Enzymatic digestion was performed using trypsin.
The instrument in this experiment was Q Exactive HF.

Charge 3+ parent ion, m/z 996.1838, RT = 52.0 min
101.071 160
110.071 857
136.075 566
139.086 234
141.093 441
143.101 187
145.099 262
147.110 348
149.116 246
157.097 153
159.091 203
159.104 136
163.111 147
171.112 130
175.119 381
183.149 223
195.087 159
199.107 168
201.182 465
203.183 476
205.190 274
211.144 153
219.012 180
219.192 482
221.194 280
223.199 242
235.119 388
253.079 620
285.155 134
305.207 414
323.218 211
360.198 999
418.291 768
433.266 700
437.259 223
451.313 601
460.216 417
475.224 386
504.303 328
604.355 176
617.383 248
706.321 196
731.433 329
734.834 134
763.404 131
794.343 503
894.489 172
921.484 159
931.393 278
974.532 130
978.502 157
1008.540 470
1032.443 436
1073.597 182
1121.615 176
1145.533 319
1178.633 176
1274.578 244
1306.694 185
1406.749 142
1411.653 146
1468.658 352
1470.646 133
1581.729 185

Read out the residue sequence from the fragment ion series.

The precursor appears at m/z 996.1838 with charge 3+; its neutral mass is 2985.530 Da.

Take water plus a proton (19.018) as the start and read the y series from the C-terminus:
y1 175.119: +156.101 = R
y3 360.198: +185.079 = maybe A + N, or G + Q; order not shown
y4 475.224: +115.026 = D
y(n) 794.343: +319.119 = an unread stretch
y(n) 931.393: +137.050 = H
y(n) 1032.443: +101.050 = T
y(n) 1145.533: +113.090 = L/I
y(n) 1274.578: +129.045 = E
y(n) 1411.653: +137.075 = H
y(n) 1468.658: +57.005 = G
y(n) 1581.729: +113.071 = L/I
MH+ minus the last y ion: 1404.81 = an unread stretch

b ladder from the N-terminus, baseline proton = 1.007:
b1 433.266: +432.259 = Q with the terminal +304.21
b2 504.303: +71.037 = A
b3 617.383: +113.080 = L/I
b4 731.433: +114.050 = N
b5 894.489: +163.056 = Y
b(n) 1008.540: +114.051 = a gap consistent with N, or G + G
b(n) 1121.615: +113.075 = L/I
b(n) 1178.633: +57.018 = G
b(n) 1306.694: +128.061 = Q

From b 1306.694, y 1581.729 and the neutral mass: 99.12 = V

Reading, N- to C-terminus: (itraq8)-QALNY<gap 114.051>LGQVLGHELTH<gap 319.119>D<gap 185.079>R (unresolved stretches are given as masses). L = Leu or Ile.

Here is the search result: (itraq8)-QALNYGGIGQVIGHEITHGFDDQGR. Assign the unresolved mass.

114.051 Da is GG, whose residues add up to 114.043.
319.119 Da is GFD, whose residues add up to 319.117.
185.079 Da is QG, whose residues add up to 185.080.
The peptide's calculated mass is 2985.500 Da.

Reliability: fairly confident
Fragment matches: 101.07 [immonium Q] | 110.07 [immonium H] | 136.08 [immonium Y] | 171.11 [internal-GI] | 175.12 [y1] | 195.09 [internal-GH] | 285.16 [internal-GQV] | 360.20 [y3] | 433.27 [b1] | 475.22 [y4] | 504.30 [b2] | 617.38 [b3] | 706.32 [y12^2] | 731.43 [b4] | 734.83 [y13^2] | 794.34 [y7] | 894.49 [b5] | 921.48 [b15^2] | 931.39 [y8] | 1008.54 [b7] | 1032.44 [y9] | 1121.62 [b8] | 1145.53 [y10] | 1178.63 [b9] | 1274.58 [y11] | 1306.69 [b10] | 1411.65 [y12] | 1468.66 [y13] | 1581.73 [y14]